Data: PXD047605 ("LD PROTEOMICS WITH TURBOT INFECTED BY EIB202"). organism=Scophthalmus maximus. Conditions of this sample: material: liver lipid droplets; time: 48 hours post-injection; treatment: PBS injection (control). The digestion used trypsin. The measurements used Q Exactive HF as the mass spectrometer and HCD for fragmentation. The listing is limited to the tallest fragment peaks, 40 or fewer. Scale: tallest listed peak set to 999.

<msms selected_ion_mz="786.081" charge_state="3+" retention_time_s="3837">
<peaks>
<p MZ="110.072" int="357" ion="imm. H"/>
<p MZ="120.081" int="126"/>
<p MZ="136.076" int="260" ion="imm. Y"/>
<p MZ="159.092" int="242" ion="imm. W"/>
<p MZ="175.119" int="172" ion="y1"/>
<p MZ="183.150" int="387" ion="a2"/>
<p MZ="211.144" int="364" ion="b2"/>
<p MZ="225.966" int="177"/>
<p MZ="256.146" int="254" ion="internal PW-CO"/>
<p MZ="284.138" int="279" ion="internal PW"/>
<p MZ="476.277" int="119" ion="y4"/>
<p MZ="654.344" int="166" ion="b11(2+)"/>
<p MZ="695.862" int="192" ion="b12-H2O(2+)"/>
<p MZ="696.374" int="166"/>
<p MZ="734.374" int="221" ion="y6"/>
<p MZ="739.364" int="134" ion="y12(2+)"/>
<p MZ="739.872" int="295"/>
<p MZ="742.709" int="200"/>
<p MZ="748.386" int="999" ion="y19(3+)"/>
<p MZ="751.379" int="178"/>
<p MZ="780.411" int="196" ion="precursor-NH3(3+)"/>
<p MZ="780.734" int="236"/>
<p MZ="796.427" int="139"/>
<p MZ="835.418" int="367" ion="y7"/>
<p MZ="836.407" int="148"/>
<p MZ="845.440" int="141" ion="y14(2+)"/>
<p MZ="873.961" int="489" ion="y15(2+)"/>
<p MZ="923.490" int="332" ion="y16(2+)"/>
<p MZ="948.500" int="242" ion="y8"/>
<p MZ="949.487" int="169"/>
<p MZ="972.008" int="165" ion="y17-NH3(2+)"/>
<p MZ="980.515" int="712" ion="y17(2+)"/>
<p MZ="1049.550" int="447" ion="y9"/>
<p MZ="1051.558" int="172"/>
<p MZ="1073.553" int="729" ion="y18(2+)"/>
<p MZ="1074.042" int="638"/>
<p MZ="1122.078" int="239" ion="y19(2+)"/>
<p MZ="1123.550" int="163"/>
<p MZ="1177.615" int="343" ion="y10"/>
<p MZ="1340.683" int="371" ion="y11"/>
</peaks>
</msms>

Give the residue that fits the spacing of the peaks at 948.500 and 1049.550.
A residue mass of 101.048, that of threonine (T), matches the observed gap of 101.050.

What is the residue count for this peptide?
It has 20 residues.

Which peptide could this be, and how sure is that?
LPWNVGVLHYQTLTEETLSR
Confidence: 0.99